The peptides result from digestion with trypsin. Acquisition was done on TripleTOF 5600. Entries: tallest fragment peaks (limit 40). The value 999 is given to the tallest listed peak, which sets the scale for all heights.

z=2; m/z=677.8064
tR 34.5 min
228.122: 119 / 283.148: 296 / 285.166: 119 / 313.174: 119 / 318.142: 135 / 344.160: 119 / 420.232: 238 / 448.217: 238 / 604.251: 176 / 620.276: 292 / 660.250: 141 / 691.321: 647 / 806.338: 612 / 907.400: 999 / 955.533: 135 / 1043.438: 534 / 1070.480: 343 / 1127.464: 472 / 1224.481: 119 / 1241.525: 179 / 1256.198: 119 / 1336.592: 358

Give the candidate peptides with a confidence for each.
LNGYTDAGDSWR (confidence 99%)

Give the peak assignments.
907.40 y8; 691.32 y6; 806.34 y7; 1127.46 y10; 620.28 y5; 448.22 b4; 1241.53 y11; 1224.48 y11-NH3

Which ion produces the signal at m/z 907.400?
The signal at m/z 907.400 is annotated y8: the last 8 residues (TDAGDSWR), charge 1+.